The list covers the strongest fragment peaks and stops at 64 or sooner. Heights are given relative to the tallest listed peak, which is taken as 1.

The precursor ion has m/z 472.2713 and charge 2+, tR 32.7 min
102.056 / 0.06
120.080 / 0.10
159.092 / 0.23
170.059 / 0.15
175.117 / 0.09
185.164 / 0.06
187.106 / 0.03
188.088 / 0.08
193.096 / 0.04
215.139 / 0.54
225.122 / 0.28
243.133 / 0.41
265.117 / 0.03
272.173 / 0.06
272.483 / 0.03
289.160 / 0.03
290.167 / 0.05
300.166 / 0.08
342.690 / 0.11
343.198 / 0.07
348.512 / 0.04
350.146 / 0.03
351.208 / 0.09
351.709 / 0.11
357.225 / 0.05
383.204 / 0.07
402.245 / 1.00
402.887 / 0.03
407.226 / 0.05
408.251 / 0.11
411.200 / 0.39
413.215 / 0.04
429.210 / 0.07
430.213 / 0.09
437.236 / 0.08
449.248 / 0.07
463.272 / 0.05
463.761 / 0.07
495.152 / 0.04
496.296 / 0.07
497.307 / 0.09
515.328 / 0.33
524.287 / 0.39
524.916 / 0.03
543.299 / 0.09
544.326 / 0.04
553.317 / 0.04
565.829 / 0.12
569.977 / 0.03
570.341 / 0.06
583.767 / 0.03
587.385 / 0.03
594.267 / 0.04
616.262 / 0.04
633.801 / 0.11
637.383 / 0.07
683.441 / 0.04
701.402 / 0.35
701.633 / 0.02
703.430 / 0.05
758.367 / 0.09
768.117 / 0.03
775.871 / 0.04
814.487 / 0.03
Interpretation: ELWILNR, very strong, 99%
Modified residues: none
Molecular formula: C44H70N12O11
Calculated mass: 942.5287 Da
Precursor mass error: -0.7 ppm
Matched intensity: 64%
Bond coverage: 6 of 6
Taxon: Homo sapiens
Assignments:
102.06  a1
159.09  imm(W)
175.12  y1
215.14  a2
225.12  b2-H2O
243.13  b2
272.17  internal LW-CO
289.16  y2
300.17  internal LW
342.69  y5-NH3++
351.21  y5++
402.25  y3
411.20  b3-H2O
429.21  b3
463.27  precursor-H2O++
463.76  precursor-NH3++
515.33  y4
524.29  b4-H2O
701.40  y5
814.49  y6

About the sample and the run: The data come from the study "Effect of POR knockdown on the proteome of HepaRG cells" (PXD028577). The analysed material came from Homo sapiens. The sample: strain: HepaRG; material: differentiated HepaRG cells. Proteolytic enzyme: trypsin. Run on 6550 iFunnel Q-TOF LC/MS.